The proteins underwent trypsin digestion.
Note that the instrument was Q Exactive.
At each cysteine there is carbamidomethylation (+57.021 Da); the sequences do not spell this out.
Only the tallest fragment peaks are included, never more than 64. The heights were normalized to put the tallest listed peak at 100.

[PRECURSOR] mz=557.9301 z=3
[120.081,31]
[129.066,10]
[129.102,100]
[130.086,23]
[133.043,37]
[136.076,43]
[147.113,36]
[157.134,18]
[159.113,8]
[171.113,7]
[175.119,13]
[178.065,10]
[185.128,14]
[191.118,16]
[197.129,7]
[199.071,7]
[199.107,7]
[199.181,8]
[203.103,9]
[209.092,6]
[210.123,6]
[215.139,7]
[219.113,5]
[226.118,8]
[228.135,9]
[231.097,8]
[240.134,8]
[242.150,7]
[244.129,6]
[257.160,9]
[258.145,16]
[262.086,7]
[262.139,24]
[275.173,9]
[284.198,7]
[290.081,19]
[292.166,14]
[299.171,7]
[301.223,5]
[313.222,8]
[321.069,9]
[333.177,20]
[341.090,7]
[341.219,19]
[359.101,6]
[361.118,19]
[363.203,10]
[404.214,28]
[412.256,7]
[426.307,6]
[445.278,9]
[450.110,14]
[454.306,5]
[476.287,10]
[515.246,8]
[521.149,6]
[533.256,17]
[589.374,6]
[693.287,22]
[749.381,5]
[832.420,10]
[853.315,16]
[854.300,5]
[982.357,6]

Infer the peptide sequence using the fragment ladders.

Given a precursor m/z of 557.9301 and a charge of 3+, the neutral mass equals 1670.768 Da.

Stepping through the y ions from the C-terminus, beginning from water plus a proton (19.018):
y1 147.113: +128.095 = K
y2 262.139: +115.026 = D
y3 333.177: +71.038 = A
y4 404.214: +71.037 = A
y5 533.256: +129.042 = E
y6 693.287: +160.031 = C(+57.02)
y7 853.315: +160.028 = C(+57.02)
y8 982.357: +129.042 = E
Beyond the last y ion, up to the whole peptide (MH+): 689.42 = a gap, left open

Take a proton (1.007) as the start and read the b series from the N-terminus:
b2 292.166: +291.159 = perhaps K + Y (order unknown)
b3 363.203: +71.037 = A
b4 476.287: +113.084 = L/I
b5 589.374: +113.087 = L/I

The complement of y 982.357 lies 101.05 from b 589.374: T

From these steps alone: [291.159]ALLTECCEAADK. L stands for leucine or isoleucine, which have the same mass.

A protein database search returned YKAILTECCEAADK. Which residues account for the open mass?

Gap 291.159 -> YK (291.158)
The peptide's calculated mass is 1670.764 Da.

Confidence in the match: secure, 99%
Peak annotations:
mz,ion
147.113,y1
262.139,y2
333.177,y3
404.214,y4
533.256,y5
693.287,y6
853.315,y7
982.357,y8
292.166,b2
363.203,b3
476.287,b4
589.374,b5
129.102,y1-H2O
130.086,y1-NH3
244.129,y2-H2O
515.246,y5-H2O
313.222,int. KAI
361.118,int. CEA
426.307,int. KAIL
450.110,int. ECC
521.149,int. CCEA
133.043,immonium C(cam)
136.076,immonium Y